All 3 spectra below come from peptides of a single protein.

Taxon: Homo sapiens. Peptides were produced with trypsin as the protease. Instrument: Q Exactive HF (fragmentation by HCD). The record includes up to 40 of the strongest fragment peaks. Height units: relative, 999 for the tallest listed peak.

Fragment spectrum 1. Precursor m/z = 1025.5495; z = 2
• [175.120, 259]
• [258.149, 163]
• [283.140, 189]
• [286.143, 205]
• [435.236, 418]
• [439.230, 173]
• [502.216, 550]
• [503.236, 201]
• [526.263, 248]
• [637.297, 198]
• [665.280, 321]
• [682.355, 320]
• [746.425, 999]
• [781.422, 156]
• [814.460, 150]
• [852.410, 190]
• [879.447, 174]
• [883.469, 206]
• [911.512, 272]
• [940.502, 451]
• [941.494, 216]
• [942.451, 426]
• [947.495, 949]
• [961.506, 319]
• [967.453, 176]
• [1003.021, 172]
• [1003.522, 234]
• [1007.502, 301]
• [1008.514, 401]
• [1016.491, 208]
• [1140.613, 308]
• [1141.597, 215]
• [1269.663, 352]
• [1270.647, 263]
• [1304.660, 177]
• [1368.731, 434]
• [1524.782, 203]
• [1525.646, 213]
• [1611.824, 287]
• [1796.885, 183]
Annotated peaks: y1 (175.12) | y3 (435.24) | y6 (746.43) | y8 (940.50) | y10 (1140.61) | y11 (1269.66) | y12 (1368.73) | y18^2 (947.50) | b4 (439.23) | b5 (526.26) | b7 (682.36) | b8 (781.42) | b13 (1304.66) | PGQ internal (283.14)
Ranking:
* [+57.0215]-VPGQSGVVESIGHPTLPYR (high)

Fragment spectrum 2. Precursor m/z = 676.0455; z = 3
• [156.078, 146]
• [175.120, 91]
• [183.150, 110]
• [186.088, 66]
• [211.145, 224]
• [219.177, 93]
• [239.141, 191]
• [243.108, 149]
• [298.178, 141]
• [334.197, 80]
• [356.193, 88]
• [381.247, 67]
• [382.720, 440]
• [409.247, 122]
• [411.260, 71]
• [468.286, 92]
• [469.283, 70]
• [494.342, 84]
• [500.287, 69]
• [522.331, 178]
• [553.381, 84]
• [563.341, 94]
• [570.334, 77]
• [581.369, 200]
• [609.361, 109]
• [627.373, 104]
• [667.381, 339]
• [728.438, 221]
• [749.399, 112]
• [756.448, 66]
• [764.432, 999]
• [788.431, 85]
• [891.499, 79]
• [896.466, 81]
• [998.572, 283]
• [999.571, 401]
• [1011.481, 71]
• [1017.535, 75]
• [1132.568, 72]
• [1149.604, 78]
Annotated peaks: y1 (156.08) | y2 (243.11) | y3 (356.19) | y4 (469.28) | y5 (570.33) | y6 (667.38) | y6^2 (334.20) | y7 (764.43) | y7^2 (382.72) | b3 (298.18) | b4 (411.26) | b5 (468.29) | b6 (581.37) | b7 (728.44) | b8 (891.50) | b11 (1149.60) | b10-H2O (1017.54) | b11-NH3 (1132.57) | PL-CO internal (183.15) | PL internal (211.15) | LPPT internal (409.25) | PPTII internal (522.33) | PPTIIS internal (609.36)
Ranking:
* SPLLGIFYGSNLPPTIISH (very high)

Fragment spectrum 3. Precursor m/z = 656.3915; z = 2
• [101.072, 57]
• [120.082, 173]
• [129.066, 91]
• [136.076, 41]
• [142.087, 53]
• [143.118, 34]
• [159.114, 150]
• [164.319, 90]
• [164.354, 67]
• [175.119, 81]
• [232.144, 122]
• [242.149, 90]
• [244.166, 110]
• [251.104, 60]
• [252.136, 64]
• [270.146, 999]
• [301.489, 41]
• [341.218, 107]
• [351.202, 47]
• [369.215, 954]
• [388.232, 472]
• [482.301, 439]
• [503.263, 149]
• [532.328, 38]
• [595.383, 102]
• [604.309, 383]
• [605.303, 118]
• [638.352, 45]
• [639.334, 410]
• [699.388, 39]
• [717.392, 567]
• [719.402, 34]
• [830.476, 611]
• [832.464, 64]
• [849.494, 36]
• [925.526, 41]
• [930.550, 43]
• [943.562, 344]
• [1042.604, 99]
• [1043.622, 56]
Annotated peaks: y1 (175.12) | y2 (232.14) | y4 (388.23) | y5 (503.26) | y6 (604.31) | y7 (717.39) | y8 (830.48) | y9 (943.56) | b1 (142.09) | b2 (270.15) | b3 (369.22) | b4 (482.30) | b5 (595.38) | y7-H2O (699.39) | b2-H2O (252.14) | b3-H2O (351.20) | a2 (242.15) | a3 (341.22) | immonium Q (101.07)
Ranking:
* [+27.9949]-LQVLLLTDGVGR (high)

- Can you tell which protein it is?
  Cubilin (CUBN, O60494).